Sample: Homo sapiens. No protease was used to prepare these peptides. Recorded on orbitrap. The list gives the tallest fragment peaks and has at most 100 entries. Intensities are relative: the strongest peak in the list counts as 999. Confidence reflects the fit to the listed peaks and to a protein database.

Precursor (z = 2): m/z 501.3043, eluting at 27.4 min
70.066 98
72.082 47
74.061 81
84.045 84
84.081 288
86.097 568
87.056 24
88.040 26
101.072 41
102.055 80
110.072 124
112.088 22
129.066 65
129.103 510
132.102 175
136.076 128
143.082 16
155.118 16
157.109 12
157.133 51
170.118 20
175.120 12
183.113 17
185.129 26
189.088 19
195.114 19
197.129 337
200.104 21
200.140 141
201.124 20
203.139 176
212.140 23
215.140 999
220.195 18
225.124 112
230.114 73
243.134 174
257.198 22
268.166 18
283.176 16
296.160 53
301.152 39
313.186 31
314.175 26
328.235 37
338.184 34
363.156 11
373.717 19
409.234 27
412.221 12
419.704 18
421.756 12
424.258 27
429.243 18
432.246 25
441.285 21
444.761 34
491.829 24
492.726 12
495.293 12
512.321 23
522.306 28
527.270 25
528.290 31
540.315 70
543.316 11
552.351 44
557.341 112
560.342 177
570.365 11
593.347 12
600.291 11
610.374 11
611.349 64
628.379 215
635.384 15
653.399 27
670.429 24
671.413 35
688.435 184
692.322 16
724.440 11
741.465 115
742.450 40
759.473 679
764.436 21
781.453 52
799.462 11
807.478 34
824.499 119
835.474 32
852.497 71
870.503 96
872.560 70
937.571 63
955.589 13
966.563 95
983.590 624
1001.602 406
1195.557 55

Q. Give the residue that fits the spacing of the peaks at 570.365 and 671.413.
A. The residue mass of threonine (T) is 101.048, which matches the gap of 101.048.

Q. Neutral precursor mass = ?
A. The m/z less the proton mass (1.00728), all multiplied by 2, is 1000.594 Da.

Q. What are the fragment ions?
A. 132.10 y(1) +L, 203.14 y(2) +A, 432.25 y(4) +TQ, 560.34 y(5) +K, 688.44 y(6) +K, 759.47 y(7) +A, 872.56 y(8) +I, 243.13 b(2) +EI, 314.18 b(3) +A, 570.37 b(5) +KK, 671.41 b(6) +T, 799.46 b(7) +Q, 870.50 b(8) +A, 185.13 y(2)-H2O, 313.19 y(3)-H2O, 543.32 y(5)-NH3, 670.43 y(6)-H2O, 741.47 y(7)-H2O, 742.45 y(7)-NH3, 225.12 b(2)-H2O, 296.16 b(3)-H2O, 424.26 b(4)-H2O, 552.35 b(5)-H2O, 653.40 b(6)-H2O, 781.45 b(7)-H2O, 852.50 b(8)-H2O, 102.06 a(1), 215.14 a(2), 1001.60 parent, 200.10 int QA, 200.14 int AK, 230.11 int TQ, 257.20 int KK, 301.15 int TQA, 328.24 int AKK, 429.24 int KTQA, 74.06 T immonium, 84.05 E-H2O immonium, 84.08 K-NH3 immonium, 86.10 L/I immonium, 101.07 Q immonium

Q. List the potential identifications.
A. EIAKKTQAL (prob. 99%)